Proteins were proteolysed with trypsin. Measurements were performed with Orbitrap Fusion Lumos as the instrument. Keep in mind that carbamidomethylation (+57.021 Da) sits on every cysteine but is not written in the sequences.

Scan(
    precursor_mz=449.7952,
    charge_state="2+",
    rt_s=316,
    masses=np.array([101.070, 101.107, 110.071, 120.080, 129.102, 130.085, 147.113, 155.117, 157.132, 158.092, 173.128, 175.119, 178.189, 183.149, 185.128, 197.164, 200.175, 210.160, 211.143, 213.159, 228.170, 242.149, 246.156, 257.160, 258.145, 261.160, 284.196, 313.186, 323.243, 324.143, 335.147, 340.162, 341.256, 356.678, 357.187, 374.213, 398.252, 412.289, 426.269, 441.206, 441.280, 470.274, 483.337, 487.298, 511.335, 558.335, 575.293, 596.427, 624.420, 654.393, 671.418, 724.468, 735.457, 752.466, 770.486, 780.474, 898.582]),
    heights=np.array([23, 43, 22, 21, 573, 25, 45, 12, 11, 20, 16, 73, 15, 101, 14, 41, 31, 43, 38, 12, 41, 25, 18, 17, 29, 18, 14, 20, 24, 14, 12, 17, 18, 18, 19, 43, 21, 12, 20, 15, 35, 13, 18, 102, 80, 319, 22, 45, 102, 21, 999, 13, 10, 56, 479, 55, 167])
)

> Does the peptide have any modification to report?
No modification to report.

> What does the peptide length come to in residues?
The peptide has 8 residues.

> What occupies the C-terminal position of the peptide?
Residue: arginine (R).

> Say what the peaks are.
101.07 [immonium Q] | 101.11 [a1] | 157.13 [int(LA-CO)] | 158.09 [y1-NH3] | 175.12 [y1] | 185.13 [int(LA)] | 200.18 [a2] | 210.16 [b2-H2O] | 211.14 [b2-NH3] | 213.16 [int(VL)] | 228.17 [b2] | 242.15 [int(LQ)] | 246.16 [y2] | 284.20 [int(VLA)] | 313.19 [int(ALQ)] | 323.24 [b3-H2O] | 341.26 [b3] | 357.19 [y3-NH3] | 374.21 [y3] | 412.29 [b4] | 426.27 [int(LALQ)] | 441.28 [parent-NH3++] | 470.27 [y4-NH3] | 487.30 [y4] | 558.34 [y5] | 654.39 [y6-NH3] | 671.42 [y6] | 724.47 [b7] | 770.49 [y7] | 898.58 [parent]

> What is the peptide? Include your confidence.
KVLALQAR, probability 0.99